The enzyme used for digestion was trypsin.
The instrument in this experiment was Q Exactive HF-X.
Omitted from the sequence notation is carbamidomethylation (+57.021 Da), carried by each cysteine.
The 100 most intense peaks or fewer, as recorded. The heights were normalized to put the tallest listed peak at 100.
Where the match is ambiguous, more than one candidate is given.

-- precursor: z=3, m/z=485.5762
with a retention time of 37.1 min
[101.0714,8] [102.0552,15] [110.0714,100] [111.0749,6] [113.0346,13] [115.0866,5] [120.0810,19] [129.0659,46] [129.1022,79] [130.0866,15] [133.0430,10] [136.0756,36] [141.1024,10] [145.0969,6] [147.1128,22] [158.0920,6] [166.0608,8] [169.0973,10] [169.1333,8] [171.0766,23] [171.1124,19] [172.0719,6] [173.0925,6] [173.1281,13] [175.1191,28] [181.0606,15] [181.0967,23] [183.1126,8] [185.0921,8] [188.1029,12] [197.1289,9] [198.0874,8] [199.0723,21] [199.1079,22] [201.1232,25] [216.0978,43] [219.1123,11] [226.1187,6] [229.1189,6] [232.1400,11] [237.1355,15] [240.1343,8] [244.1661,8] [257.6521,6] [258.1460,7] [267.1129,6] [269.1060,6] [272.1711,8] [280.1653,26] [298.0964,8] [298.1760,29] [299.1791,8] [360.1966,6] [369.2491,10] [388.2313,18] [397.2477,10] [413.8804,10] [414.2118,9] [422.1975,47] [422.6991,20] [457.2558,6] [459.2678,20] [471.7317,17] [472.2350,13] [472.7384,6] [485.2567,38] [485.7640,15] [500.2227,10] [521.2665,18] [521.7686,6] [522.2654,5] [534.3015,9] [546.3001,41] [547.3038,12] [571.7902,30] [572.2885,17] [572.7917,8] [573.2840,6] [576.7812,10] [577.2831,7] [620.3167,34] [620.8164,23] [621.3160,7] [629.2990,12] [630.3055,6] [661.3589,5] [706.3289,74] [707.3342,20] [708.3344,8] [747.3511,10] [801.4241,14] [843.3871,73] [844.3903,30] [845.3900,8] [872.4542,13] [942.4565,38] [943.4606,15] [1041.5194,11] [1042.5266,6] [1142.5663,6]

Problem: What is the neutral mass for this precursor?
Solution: First m/z − 1.00728, then × 3: 1453.707 Da.

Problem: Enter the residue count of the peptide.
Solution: Peptide length = 14 residues.

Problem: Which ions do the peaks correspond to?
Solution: y_1+ = 175.1191, y_2+ = 232.1400, y_4+ = 388.2313, y_5+ = 459.2678, y_6+ = 546.3001, y_7+ = 706.3289, y_8+ = 843.3871, y_8++ = 422.1975, y_9+ = 942.4565, y_9++ = 471.7317, y_10+ = 1041.5194, y_10++ = 521.2665, y_11+ = 1142.5663, y_11++ = 571.7902, y_12++ = 620.3167, y_12+++ = 413.8804, b_2+ = 216.0978, y_1-NH3+ = 158.0920, b_2-H2O+ = 198.0874, b_2-NH3+ = 199.0723, a_2+ = 188.1029, int(AG-CO) = 101.0714, int(AG) = 129.0659, int(PT-CO) = 171.1124, int(TV-CO) = 173.1281, int(PT-H2O) = 181.0967, int(TV-H2O) = 183.1126, int(PT) = 199.1079, int(TV) = 201.1232, int(VH) = 237.1355, int(PTV-H2O) = 280.1653, int(HC) = 298.0964, int(PTV) = 298.1760, int(PTVVH) = 534.3015, immonium H = 110.0714, immonium C(cam) = 133.0430, immonium H isotope = 111.0749, int(PTV) isotope = 299.1791, y_12+++ isotope = 414.2118, y_8++ isotope = 422.6991, y_9++ isotope = 472.2350, y_9++ 2nd isotope = 472.7384, y_10++ isotope = 521.7686, y_10++ 2nd isotope = 522.2654, y_6+ isotope = 547.3038, y_11++ isotope = 572.2885, y_11++ 2nd isotope = 572.7917, y_12++ isotope = 620.8164, y_12++ 2nd isotope = 621.3160, y_7+ isotope = 707.3342, y_7+ 2nd isotope = 708.3344, y_8+ isotope = 844.3903, y_8+ 2nd isotope = 845.3900, y_9+ isotope = 943.4606, y_10+ isotope = 1042.5266

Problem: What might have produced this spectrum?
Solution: {"TNPTVVHCSAGVGR": "99%"}